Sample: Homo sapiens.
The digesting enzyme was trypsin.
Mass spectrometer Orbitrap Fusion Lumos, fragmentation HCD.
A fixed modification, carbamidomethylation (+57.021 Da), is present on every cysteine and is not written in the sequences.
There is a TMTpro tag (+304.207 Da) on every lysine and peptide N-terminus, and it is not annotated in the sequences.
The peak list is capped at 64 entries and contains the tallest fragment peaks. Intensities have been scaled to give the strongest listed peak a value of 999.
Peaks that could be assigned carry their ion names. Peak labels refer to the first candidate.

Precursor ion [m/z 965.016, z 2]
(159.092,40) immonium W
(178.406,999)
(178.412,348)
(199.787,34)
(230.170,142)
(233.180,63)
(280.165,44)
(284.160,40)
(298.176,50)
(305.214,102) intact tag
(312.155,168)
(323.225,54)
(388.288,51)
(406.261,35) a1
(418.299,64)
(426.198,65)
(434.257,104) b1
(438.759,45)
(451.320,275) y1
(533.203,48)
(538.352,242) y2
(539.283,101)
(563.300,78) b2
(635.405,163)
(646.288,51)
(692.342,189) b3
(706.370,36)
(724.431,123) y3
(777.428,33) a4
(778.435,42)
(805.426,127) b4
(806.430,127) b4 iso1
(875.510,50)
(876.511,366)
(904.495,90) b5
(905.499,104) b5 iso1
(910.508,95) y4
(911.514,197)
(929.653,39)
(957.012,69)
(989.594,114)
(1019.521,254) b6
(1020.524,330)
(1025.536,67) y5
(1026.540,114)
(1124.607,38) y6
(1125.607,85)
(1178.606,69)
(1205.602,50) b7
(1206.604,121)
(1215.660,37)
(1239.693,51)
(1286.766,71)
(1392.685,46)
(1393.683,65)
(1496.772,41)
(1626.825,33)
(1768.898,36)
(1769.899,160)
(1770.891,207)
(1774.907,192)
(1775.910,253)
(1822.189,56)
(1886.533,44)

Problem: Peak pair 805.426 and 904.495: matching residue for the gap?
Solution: The observed gap, 99.069, agrees with the residue mass of valine (V), 99.068.

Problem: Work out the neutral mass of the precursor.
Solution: 1928.017 Da, obtained as 2 × (m/z − 1.00728).

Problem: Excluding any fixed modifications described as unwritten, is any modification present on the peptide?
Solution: Negative.

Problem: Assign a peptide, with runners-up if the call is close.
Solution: EEEIVDWWSK
Estimated probability: 99%